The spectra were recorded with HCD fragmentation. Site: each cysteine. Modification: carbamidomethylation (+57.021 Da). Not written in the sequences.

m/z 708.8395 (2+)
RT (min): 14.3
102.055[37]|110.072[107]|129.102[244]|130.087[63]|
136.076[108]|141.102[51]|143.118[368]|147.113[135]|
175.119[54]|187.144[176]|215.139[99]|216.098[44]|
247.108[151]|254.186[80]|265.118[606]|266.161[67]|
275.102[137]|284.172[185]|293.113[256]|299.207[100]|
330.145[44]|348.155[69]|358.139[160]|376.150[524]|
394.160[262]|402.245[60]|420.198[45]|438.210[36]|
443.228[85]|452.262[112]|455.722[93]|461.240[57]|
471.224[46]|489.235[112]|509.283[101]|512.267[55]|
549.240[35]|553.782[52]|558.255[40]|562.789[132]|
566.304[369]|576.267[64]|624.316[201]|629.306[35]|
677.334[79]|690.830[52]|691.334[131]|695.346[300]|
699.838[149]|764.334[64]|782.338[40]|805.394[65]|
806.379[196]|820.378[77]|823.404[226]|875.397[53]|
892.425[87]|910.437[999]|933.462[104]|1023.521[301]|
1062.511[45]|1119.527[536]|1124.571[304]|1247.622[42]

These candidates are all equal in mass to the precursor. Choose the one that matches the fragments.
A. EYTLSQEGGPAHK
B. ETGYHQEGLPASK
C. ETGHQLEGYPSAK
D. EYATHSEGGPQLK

A (EYTLSQEGGPAHK). Matched b and y ions: 15 for A, 1 for B, 1 for C and 4 for D.

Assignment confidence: 0.99
Assigned peaks:
910.437	y9
265.118	a2
376.150	b3-H2O
566.304	y6
1124.571	y11
1023.521	y10
695.346	y7
394.160	b3
293.113	b2
129.102	y1-H2O
823.404	y8
806.379	y8-NH3
284.172	y2
187.144	internal TL-CO
699.838	precursor-H2O^2
275.102	b2-H2O
147.113	y1
562.789	y11^2
489.235	b4-H2O
452.262	y4
136.076	Imm-Y
110.072	Imm-H
509.283	y5
215.139	internal TL
455.722	y9^2
892.425	y9-H2O
677.334	y7-H2O
266.161	y2-H2O
805.394	y8-H2O
576.267	b5-H2O
130.087	y1-NH3
512.267	y10^2
553.782	y11-H2O^2
216.098	internal SQ
102.055	a1